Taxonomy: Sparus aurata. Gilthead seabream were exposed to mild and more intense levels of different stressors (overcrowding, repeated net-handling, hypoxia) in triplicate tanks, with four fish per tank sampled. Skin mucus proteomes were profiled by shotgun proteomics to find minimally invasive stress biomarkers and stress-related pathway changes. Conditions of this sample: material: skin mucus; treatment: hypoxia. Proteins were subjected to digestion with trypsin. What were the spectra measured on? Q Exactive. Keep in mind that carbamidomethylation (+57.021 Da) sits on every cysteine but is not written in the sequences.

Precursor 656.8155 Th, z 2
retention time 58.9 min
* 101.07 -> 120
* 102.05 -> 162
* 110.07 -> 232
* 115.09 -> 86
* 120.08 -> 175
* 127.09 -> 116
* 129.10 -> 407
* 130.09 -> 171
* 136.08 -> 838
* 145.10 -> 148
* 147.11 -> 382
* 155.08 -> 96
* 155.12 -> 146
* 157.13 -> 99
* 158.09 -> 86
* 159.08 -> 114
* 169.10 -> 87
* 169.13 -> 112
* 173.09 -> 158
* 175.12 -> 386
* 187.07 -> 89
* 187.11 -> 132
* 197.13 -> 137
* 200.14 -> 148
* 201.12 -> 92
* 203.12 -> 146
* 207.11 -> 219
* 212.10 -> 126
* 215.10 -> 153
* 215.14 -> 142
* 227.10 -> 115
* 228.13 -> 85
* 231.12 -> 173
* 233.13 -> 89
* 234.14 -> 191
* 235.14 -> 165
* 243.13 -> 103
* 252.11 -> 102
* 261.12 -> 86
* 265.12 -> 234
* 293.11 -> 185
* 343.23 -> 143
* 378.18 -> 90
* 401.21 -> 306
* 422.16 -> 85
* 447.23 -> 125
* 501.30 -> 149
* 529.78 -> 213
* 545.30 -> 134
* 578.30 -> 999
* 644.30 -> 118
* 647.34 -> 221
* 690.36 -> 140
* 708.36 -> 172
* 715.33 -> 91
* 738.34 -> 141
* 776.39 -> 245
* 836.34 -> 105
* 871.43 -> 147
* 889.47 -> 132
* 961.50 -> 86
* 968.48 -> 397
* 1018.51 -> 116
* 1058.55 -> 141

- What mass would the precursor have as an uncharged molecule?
  Result 1311.616 Da; calc: (m/z − 1.00728) × 2.

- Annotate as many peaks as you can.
  175.12 = y1, 545.30 = y5, 708.36 = y6, 871.43 = y7, 968.48 = y8, 173.09 = b2, 158.09 = y1-NH3, 690.36 = y6-H2O, 155.08 = b2-H2O, 212.10 = b3-H2O, 145.10 = a2, 102.05 = E immonium, 136.08 = Y immonium

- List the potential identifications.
  ATGDPYYLEAGR - probable, 90%

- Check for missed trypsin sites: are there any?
  It has none.

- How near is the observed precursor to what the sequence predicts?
  Taking 656.8120 as the calculated m/z, the error equals +5.3 ppm.

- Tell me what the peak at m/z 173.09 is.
  Identity of m/z 173.09: b2 - the first 2 residues (AT), charge 1+.